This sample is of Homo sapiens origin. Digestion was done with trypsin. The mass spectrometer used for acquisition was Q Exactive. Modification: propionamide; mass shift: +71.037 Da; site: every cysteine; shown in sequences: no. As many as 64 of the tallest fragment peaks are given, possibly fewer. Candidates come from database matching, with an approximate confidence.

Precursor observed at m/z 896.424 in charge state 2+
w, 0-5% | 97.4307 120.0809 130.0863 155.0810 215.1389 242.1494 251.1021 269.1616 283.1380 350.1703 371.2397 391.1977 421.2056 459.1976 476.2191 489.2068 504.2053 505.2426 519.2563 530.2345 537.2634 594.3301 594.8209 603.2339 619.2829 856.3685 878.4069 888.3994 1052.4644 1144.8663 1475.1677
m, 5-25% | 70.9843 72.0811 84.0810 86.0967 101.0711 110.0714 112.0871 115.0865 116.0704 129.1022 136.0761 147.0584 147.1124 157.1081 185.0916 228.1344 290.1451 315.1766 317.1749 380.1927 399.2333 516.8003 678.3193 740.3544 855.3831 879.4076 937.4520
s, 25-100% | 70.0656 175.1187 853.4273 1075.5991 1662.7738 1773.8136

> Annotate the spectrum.
y1 +R at 175.1187, y2 +D at 290.1451, y6 at 678.3193, y8 +MK at 937.4520, y9 +D at 1052.4644, y14 at 1662.7738, b3 +ELR at 399.2333, b6 +PED at 740.3544, b7 +D at 855.3831, y1-H2O at 157.1081, a2 at 215.1389, a3 at 371.2397, int. PGSFD at 504.2053, imm(P) at 70.0656, imm(K-NH3) at 84.0810, imm(L/I) at 86.0967, imm(R-NH3) at 112.0871, imm(F) at 120.0809

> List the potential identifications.
ELRPEDDMKPGSFDR
P(correct): 99%
Runners-up: n/a